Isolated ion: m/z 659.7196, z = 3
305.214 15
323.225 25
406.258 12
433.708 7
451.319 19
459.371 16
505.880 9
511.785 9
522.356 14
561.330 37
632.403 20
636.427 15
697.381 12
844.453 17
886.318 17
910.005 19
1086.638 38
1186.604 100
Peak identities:
mz,ion
451.319,y1
522.356,y2
406.258,b1
697.381,b3
844.453,b4
1186.604,b7
305.214,tag ion
Assignment: [TMTpro]-TYQFLNDIRAK[TMTpro], 99%
Modified residues: a TMTpro tag on the N-terminus and a TMTpro tag on K11
Molecular formula: C78[13C]14H147N19[15N]4O24
Matched intensity: 47%
From protein: Ribosomal RNA processing protein 36 homolog (RRP36, Q96EU6)
Position in protein: 137-147
Taxon: Homo sapiens
Neutral mass: 1976.137 Da
Order not fixed by the main ion series: Y2-Q3, L5-D7, I8-R9

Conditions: The sample material stems from Homo sapiens. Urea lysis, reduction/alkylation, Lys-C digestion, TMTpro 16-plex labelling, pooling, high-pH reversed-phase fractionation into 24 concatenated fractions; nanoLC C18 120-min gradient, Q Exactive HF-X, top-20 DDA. Conditions of this sample: run type: fraction series; extract: whole proteome (no phospho-enrichment); tmt channels: vehicle (DMSO) or ALK inhibitor (AL1), monoculture or coculture with fibroblasts, 4 replicates each; fraction: 23.